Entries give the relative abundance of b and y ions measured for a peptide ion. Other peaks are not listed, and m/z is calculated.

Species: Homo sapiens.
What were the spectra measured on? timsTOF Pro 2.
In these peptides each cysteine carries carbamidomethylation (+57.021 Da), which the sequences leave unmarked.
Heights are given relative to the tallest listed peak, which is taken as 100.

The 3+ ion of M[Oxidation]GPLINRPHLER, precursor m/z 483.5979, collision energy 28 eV
  302.1169(21%) = b3+
  326.1823(31%) = y5++
  404.2328(24%) = y6++
  415.2010(3%) = b4+
  417.2456(16%) = y3+
  461.2543(28%) = y7++
  517.7963(78%) = y8++
  528.2850(24%) = b5+
  554.3045(19%) = y4+
  573.3160(15%) = b10++
  574.3384(34%) = y9++
  622.8647(100%) = y10++
  651.3573(51%) = y5+
  651.3755(63%) = y11++
  895.4818(11%) = b8+
  1032.5408(15%) = b9+

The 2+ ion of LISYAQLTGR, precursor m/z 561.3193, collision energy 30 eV
  227.1754(18%) = b2+
  232.1404(6%) = y2+
  314.2074(7%) = b3+
  333.1881(11%) = y3+
  446.2722(20%) = y4+
  477.2708(3%) = b4+
  548.3079(5%) = b5+
  574.3307(19%) = y5+
  645.3679(41%) = y6+
  676.3665(7%) = b6+
  789.4505(6%) = b7+
  808.4312(35%) = y7+
  890.4982(5%) = b8+
  895.4632(100%) = y8+
  1008.5473(6%) = y9+

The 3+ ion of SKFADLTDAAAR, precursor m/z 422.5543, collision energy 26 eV
  246.1561(22%) = y2+
  317.1932(21%) = y3+
  359.1981(23%) = y7++
  363.2027(25%) = b3+
  382.2029(17%) = b7++
  388.2303(42%) = y4+
  434.2398(8%) = b4+
  503.2572(100%) = y5+
  549.2667(49%) = b5+
  604.3049(40%) = y6+
  662.3508(27%) = b6+
  717.3890(13%) = y7+
  763.3985(9%) = b7+
  832.4159(15%) = y8+
  878.4254(6%) = b8+
  903.4531(14%) = y9+
  1050.5215(15%) = y10+

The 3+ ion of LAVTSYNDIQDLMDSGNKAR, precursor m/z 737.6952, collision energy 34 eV
  284.1969(67%) = b3+
  374.2510(48%) = y3+
  385.2445(13%) = b4+
  439.7111(32%) = y8++
  472.2766(22%) = b5+
  488.2939(35%) = y4+
  496.2531(33%) = y9++
  545.3154(12%) = y5+
  553.7666(51%) = y10++
  617.7959(27%) = y11++
  632.3475(25%) = y6+
  674.3379(42%) = y12++
  731.8514(28%) = y13++
  747.3744(17%) = y7+
  749.3828(6%) = b7+
  788.8729(52%) = y14++
  864.4098(36%) = b8+
  870.4045(61%) = y15++
  878.4149(50%) = y8+
  913.9205(100%) = y16++
  964.4443(56%) = y17++
  991.4990(19%) = y9+
  1013.9786(51%) = y18++
  1049.4971(27%) = y19++
  1106.5259(11%) = y10+
  1220.5793(5%) = b11+
  1234.5845(31%) = y11+
  1347.6686(25%) = y12+

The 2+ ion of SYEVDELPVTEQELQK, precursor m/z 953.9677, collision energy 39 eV
  251.1026(45%) = b2+
  380.1452(56%) = b3+
  388.2554(44%) = y3+
  479.2137(32%) = b4+
  517.2980(18%) = y4+
  594.2406(50%) = b5+
  645.3566(32%) = y5+
  723.2832(100%) = b6+
  774.3992(16%) = y6+
  836.3672(98%) = b7+
  875.4469(21%) = y7+
  933.4200(38%) = b8+
  974.5153(35%) = y8+
  1032.4884(34%) = b9+
  1071.5681(67%) = y9+
  1133.5361(14%) = b10+
  1184.6521(28%) = y10+
  1262.5787(14%) = b11+
  1313.6947(40%) = y11+
  1428.7217(21%) = y12+
  1527.7900(20%) = y13+